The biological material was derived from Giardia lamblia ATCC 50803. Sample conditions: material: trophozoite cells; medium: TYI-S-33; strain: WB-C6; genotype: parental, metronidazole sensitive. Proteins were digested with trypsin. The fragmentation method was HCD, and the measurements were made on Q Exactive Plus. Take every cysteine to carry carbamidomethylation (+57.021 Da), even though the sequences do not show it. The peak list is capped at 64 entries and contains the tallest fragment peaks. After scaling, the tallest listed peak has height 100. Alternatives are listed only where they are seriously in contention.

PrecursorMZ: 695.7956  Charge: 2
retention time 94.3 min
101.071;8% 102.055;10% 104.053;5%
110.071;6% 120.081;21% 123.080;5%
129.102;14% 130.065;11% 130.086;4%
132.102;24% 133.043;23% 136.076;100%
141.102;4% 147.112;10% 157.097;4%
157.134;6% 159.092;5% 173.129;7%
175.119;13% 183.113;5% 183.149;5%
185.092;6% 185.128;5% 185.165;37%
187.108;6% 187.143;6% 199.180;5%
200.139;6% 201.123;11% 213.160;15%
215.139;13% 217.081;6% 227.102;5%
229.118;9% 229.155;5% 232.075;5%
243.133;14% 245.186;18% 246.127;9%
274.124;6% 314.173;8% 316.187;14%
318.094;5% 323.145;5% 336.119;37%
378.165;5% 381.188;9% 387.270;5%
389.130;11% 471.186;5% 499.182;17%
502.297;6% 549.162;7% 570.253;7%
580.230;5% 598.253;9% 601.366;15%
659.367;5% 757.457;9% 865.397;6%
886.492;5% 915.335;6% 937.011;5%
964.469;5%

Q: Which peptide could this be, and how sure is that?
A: DGYYVDSDACLL (almost certain, 99%)

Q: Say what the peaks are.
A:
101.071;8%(unknown) 102.055;10%(unknown) 104.053;5%(unknown)
110.071;6%(unknown) 120.081;21%(unknown) 123.080;5%(unknown)
129.102;14%(unknown) 130.065;11%(unknown) 130.086;4%(unknown)
132.102;24%(y1) 133.043;23%(immonium C(cam)) 136.076;100%(immonium Y)
141.102;4%(unknown) 147.112;10%(unknown) 157.097;4%(unknown)
157.134;6%(unknown) 159.092;5%(unknown) 173.129;7%(unknown)
175.119;13%(unknown) 183.113;5%(unknown) 183.149;5%(unknown)
185.092;6%(unknown) 185.128;5%(unknown) 185.165;37%(unknown)
187.108;6%(unknown) 187.143;6%(unknown) 199.180;5%(unknown)
200.139;6%(unknown) 201.123;11%(unknown) 213.160;15%(unknown)
215.139;13%(unknown) 217.081;6%(unknown) 227.102;5%(unknown)
229.118;9%(unknown) 229.155;5%(unknown) 232.075;5%(unknown)
243.133;14%(unknown) 245.186;18%(y2) 246.127;9%(unknown)
274.124;6%(unknown) 314.173;8%(unknown) 316.187;14%(unknown)
318.094;5%(DSD internal) 323.145;5%(unknown) 336.119;37%(b3)
378.165;5%(YVD internal) 381.188;9%(unknown) 387.270;5%(unknown)
389.130;11%(DSDA internal) 471.186;5%(a4) 499.182;17%(b4)
502.297;6%(unknown) 549.162;7%(unknown) 570.253;7%(a5)
580.230;5%(unknown) 598.253;9%(b5) 601.366;15%(unknown)
659.367;5%(unknown) 757.457;9%(unknown) 865.397;6%(unknown)
886.492;5%(unknown) 915.335;6%(b8) 937.011;5%(unknown)
964.469;5%(unknown)

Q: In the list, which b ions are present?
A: b3, b4, b5 and b8.

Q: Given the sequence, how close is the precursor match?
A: Calculated m/z: 695.7952; error: +0.6 ppm.

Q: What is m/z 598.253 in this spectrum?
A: Assignment for m/z 598.253: b5, i.e. the first 5 residues (DGYYV), charge 1+.